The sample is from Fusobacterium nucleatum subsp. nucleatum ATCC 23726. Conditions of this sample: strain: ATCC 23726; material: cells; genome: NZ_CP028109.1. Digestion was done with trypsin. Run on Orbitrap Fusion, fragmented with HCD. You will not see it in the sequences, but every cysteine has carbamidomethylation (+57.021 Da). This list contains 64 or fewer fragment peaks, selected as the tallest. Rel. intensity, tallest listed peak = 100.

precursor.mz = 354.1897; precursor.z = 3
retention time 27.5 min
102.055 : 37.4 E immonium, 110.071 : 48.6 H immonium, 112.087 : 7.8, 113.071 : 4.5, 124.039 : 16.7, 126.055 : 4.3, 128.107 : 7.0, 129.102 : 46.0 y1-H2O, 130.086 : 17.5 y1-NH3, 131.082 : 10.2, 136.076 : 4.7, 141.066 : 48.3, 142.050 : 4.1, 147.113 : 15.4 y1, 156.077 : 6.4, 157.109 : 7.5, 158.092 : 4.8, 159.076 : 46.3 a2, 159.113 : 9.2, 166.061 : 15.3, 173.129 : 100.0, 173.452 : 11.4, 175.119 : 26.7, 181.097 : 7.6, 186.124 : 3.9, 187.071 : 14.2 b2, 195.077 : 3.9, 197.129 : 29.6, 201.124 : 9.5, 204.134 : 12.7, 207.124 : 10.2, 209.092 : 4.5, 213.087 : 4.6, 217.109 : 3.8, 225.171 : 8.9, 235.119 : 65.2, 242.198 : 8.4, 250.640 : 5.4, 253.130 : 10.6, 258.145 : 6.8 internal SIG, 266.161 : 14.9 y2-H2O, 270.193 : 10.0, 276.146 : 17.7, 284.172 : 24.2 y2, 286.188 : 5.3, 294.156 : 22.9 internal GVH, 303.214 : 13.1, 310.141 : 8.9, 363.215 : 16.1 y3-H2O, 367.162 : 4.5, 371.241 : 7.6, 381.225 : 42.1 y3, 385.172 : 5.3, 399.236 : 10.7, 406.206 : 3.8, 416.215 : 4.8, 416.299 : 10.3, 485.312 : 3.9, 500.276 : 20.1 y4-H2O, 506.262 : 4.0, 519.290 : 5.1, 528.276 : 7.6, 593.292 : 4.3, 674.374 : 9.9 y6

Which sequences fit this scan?
GESIGVHPHK
Estimated probability: 0.98
Runners-up: none

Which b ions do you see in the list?
b2.

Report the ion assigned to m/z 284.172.
The peak at m/z 284.172 is assigned to y2, which represents the last 2 residues (HK), charge 1+.

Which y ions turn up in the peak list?
y1, y2, y3 and y6.

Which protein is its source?
Cupin domain protein (pmi, D5RFS1), residues 81 to 90.